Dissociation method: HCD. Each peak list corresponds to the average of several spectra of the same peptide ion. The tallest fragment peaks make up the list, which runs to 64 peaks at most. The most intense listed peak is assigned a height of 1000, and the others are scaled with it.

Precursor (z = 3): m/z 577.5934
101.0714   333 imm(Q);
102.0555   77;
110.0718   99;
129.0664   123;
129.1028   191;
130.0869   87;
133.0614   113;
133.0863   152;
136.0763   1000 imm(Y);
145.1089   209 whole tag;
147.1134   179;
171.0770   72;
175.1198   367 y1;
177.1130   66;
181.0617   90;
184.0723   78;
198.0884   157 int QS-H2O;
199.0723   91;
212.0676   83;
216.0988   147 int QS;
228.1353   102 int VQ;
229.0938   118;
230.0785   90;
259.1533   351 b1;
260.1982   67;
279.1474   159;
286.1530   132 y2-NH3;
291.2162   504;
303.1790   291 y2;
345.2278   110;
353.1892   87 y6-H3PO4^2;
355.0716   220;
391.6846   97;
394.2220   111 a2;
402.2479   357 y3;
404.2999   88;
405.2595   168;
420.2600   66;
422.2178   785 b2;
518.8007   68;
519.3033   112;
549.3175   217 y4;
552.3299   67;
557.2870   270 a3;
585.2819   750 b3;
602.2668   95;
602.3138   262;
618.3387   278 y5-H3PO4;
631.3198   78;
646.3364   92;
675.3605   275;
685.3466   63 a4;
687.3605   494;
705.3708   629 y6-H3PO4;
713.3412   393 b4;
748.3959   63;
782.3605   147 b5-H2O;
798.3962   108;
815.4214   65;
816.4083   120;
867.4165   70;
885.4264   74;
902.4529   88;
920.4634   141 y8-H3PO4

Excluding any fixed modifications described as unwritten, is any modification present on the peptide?
Yes. On the peptide: an iTRAQ 4-plex tag on the N-terminus and phosphorylation on S8.

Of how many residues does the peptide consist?
Residue count: 12.

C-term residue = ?
Arginine, R.

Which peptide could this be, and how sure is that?
[+144.1021]-NYYQSQSS[+79.9663]FVQR, 0.90 / [+144.1021]-NYYQSQS[+79.9663]SFVQR, 0.05
The peaks do not settle the modification site.